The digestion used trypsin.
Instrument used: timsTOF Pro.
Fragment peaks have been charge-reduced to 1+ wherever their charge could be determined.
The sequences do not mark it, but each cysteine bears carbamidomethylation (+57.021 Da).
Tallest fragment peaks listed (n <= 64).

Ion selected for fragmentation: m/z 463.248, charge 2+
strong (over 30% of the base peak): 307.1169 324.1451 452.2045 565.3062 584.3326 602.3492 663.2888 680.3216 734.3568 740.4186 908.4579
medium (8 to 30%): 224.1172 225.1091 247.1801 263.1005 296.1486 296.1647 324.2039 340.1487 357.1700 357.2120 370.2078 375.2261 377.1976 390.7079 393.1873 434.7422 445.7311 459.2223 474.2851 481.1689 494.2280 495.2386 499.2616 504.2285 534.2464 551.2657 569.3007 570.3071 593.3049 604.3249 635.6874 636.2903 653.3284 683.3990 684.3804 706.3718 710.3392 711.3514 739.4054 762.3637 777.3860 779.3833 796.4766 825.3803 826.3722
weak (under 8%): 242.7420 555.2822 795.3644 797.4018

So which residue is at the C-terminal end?
Lysine, symbol K.

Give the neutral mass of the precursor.
924.481 Da, found by subtracting 1.00728 from the m/z and multiplying the difference by 2.

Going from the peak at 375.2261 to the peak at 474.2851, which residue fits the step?
The spacing of 99.0590 matches valine (V), whose residue mass is 99.0684.

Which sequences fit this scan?
WHQVEVK
Confidence: secure, 99%

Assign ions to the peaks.
y3+ = 375.2261; y4+ = 474.2851; y5+ = 602.3492; y6+ = 739.4054; y6++ = 370.2078; b2+ = 324.1451; b3+ = 452.2045; b4+ = 551.2657; b5+ = 680.3216; b6+ = 779.3833; y3-H2O+ = 357.2120; y5-H2O+ = 584.3326; b4-NH3+ = 534.2464; b5-NH3+ = 663.2888; b6-NH3+ = 762.3637; a2+ = 296.1486

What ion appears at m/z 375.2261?
The identity of the m/z 375.2261 peak is y3+: the last 3 residues (EVK), charge 1+.

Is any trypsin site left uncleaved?
The peptide contains none.

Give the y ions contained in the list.
y3, y4, y5 and y6.